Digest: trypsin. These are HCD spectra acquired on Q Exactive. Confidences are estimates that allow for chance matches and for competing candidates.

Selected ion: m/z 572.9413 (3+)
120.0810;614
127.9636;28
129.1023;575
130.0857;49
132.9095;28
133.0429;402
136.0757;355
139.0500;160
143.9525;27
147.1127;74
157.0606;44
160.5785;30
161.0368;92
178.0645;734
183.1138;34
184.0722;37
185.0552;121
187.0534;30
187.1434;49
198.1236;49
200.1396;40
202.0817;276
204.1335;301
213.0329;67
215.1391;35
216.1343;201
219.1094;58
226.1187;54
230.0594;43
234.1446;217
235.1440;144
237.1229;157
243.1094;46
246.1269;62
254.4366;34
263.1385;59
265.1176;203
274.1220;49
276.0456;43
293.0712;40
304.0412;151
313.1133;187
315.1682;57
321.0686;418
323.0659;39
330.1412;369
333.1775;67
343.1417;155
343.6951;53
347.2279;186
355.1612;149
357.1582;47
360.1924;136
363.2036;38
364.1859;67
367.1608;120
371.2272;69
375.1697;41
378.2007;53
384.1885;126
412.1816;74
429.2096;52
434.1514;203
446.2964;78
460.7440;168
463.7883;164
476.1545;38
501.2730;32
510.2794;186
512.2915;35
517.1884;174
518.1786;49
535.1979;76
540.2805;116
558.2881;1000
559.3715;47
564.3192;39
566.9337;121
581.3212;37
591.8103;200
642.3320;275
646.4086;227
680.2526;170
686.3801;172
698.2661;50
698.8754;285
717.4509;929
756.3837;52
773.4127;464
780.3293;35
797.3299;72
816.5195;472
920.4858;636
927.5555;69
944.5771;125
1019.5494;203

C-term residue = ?
Lysine (K)

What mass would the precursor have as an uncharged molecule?
From (m/z − 1.00728) × 3 we get 1715.802 Da.

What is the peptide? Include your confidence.
C[Carbamidomethyl]C[Carbamidomethyl]LTYVFSKPQEGK - 99%

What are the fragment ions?
imm(F) = 120.0810 | y(1)-H2O = 129.1023 | y(1)-NH3 = 130.0857 | a(1) = 133.0429 | imm(Y) = 136.0757 | y(1) = 147.1127 | int. LT-CO = 187.1434 | int. PQ-CO = 198.1236 | y(2) = 204.1335 | int. LT = 215.1391 | int. SK = 216.1343 | int. PQ = 226.1187 | int. YV-CO = 235.1440 | int. TY-CO = 237.1229 | int. C[Carbamidomethyl]L-CO = 246.1269 | int. YV = 263.1385 | int. TY = 265.1176 | int. C[Carbamidomethyl]L = 274.1220 | a(2) = 293.0712 | y(3)-H2O = 315.1682 | b(2) = 321.0686 | y(3) = 333.1775 | y(6)^2 = 343.6951 | int. PQE = 355.1612 | int. C[Carbamidomethyl]LT-H2O = 357.1582 | int. FSK = 363.2036 | int. TYV = 364.1859 | int. C[Carbamidomethyl]LT = 375.1697 | y(7)-H2O^2 = 378.2007 | int. PQEG = 412.1816 | b(3) = 434.1514 | y(8)^2 = 460.7440 | y(9)-H2O^2 = 501.2730 | y(9)^2 = 510.2794 | b(4)-H2O = 517.1884 | b(4) = 535.1979 | y(5)-H2O = 540.2805 | y(5) = 558.2881 | precursor-H2O^3 = 566.9337 | y(10)^2 = 591.8103 | y(11)^2 = 642.3320 | b(5)-H2O = 680.2526 | y(6) = 686.3801 | b(5) = 698.2661 | y(12)^2 = 698.8754 | y(7)-NH3 = 756.3837 | y(7) = 773.4127 | b(6) = 797.3299 | y(8) = 920.4858 | y(9) = 1019.5494
Likely co-fragmented peptide: SNQVASLVISK, charge 2, m/z 573.33; its peaks: b(2) = 202.0817 | y(2) = 234.1446 | b(3) = 330.1412 | y(3) = 347.2279 | b(4) = 429.2096 | y(4) = 446.2964 | y(6) = 646.4086 | y(7) = 717.4509 | y(8) = 816.5195 | y(9) = 944.5771